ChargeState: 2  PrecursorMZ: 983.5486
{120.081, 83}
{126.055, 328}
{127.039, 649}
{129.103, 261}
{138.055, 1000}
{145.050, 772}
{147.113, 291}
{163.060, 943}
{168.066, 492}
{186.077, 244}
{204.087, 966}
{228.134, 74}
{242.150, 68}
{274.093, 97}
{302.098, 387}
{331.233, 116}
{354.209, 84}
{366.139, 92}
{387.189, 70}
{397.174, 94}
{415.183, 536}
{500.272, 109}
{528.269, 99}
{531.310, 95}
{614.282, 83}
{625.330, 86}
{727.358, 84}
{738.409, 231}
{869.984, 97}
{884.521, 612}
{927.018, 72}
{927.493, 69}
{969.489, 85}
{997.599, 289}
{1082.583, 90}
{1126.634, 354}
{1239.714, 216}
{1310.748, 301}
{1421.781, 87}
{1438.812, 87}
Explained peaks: 884.52 = y8+; 415.18 = b4+; 302.10 = int. N[Deamidated]GE; 1126.63 = y10+; 1310.75 = y12+; 147.11 = y1+; 997.60 = y9+; 129.10 = y1-H2O+; 1239.71 = y11+; 331.23 = y3+; 500.27 = a5+; 528.27 = b5+; 531.31 = y5+; 397.17 = b4-H2O+; 1082.58 = b10+; 1438.81 = y13+; 1421.78 = y13-NH3+; 625.33 = int. PQKAEA; 969.49 = b9+; 727.36 = b7+; 927.02 = y17++; 387.19 = a4+
Likeliest peptide: LN[Deamidated]GEIQALELPQKAEALK
Posterior probability: 40%

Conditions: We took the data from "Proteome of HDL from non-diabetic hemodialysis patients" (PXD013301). Biological source: Homo sapiens. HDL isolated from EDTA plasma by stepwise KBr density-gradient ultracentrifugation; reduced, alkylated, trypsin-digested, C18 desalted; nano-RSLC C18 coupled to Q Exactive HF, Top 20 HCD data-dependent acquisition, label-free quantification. Recorded for this sample: material: HDL from plasma; clinical group: hemodialysis, non-diabetic. Peptides were generated by digestion with trypsin.